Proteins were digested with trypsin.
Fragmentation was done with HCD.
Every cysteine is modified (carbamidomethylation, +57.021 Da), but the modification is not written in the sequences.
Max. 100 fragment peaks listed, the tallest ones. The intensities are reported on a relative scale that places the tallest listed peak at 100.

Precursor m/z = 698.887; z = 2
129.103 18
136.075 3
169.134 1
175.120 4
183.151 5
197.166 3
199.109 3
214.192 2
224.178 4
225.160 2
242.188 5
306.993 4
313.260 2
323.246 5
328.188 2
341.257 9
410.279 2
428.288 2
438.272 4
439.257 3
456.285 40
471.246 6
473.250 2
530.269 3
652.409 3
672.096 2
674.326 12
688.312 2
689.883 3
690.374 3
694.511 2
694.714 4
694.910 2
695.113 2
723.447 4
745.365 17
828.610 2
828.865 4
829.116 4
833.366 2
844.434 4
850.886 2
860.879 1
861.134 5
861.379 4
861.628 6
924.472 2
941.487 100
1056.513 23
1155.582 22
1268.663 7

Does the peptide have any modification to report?
No, none to report.

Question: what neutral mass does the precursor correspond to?
(m/z − 1.00728) × 2 = 1395.759 Da.

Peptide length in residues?
It has 15 residues.

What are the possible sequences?
KLVDPVAGSGGPGSR
Conf.: 99%
Lower-ranked matches: n/a

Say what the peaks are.
175.120 -> y1, 214.192 -> a2, 224.178 -> b2-H2O, 225.160 -> b2-NH3, 242.188 -> b2, 313.260 -> a3, 323.246 -> b3-H2O, 328.188 -> internal-LVD, 341.257 -> b3, 428.288 -> a4, 438.272 -> b4-H2O, 439.257 -> b4-NH3, 456.285 -> b4, 471.246 -> y11++, 473.250 -> y5, 530.269 -> y6, 652.409 -> b6, 674.326 -> y8, 689.883 -> parent-H2O++, 690.374 -> parent-NH3++, 723.447 -> b7, 745.365 -> y9, 844.434 -> y10, 941.487 -> y11, 1056.513 -> y12, 1155.582 -> y13, 1268.663 -> y14

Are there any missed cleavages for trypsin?
1, located after K1.

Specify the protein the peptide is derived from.
CD2 antigen cytoplasmic tail-binding protein 2 (CD2BP2, O95400), residues 26 to 40.

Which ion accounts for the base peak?
The peak at m/z 941.487 is assigned to y11, which represents the last 11 residues (PVAGSGGPGSR), charge 1+.

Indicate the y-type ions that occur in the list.
y1, y5, y6, y8, y9, y10, y11, y12, y13 and y14.